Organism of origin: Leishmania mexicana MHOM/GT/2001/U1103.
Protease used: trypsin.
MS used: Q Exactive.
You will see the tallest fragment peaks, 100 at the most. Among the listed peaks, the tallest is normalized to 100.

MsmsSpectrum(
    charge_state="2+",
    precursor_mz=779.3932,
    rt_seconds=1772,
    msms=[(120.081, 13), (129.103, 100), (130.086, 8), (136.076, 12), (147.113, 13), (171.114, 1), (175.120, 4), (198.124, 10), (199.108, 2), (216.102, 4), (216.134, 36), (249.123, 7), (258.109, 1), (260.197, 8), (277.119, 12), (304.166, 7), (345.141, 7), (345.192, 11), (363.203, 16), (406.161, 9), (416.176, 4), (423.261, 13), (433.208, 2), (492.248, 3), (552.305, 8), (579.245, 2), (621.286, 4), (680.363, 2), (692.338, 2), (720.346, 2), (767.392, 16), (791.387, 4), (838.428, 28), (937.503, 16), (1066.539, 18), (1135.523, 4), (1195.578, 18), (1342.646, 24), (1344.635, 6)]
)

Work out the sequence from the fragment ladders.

With a charge of 2+, the precursor at m/z 779.3932 amounts to 1556.772 Da as a neutral molecule.

y ladder as read from the C-terminus, with water plus a proton (19.018) as the base:
y1 147.113: +128.095 = K
y2 260.197: +113.084 = L/I
y3 423.261: +163.064 = Y
y4 552.305: +129.044 = E
y5 680.363: +128.058 = Q
y6 767.392: +87.029 = S
y7 838.428: +71.036 = A
y8 937.503: +99.075 = V
y9 1066.539: +129.036 = E
y10 1195.578: +129.039 = E
y11 1342.646: +147.068 = F
From the last y ion up to MH+: 215.13 = possibly K + S

b ions read from the N-terminal end; the starting point is a proton (1.007):
b2 216.134: +215.127 = possibly K + S
b3 363.203: +147.069 = F
b4 492.248: +129.045 = E
b5 621.286: +129.038 = E
b6 720.346: +99.060 = V
b7 791.387: +71.041 = A
b ion 1135.523: +344.136 = an unresolved gap
Subtract the last b ion from the whole peptide (MH+, less water): 404.25 = an unresolved gap

What the steps support is [gap 215.127]FEEVASQEYLK; they leave the rest open. Each L may be isoleucine.

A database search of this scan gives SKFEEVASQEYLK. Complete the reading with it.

215.127 Da is SK, whose residues add up to 215.127.
Peptide mass: 1556.772 Da (calculated).

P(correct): 99%
What each peak is: [(120.081, "Imm-F"), (129.103, "y1-H2O"), (130.086, "y1-NH3"), (136.076, "Imm-Y"), (147.113, "y1"), (171.114, "int VA"), (198.124, "b2-H2O"), (199.108, "b2-NH3"), (216.134, "b2"), (249.123, "int FE-CO"), (258.109, "int QE"), (260.197, "y2"), (277.119, "int FE"), (345.141, "int SQE"), (345.192, "b3-H2O"), (363.203, "b3"), (406.161, "int FEE"), (416.176, "int ASQE"), (423.261, "y3"), (492.248, "b4"), (552.305, "y4"), (621.286, "b5"), (680.363, "y5"), (720.346, "b6"), (767.392, "y6"), (791.387, "b7"), (838.428, "y7"), (937.503, "y8"), (1066.539, "y9"), (1135.523, "b10"), (1195.578, "y10"), (1342.646, "y11")]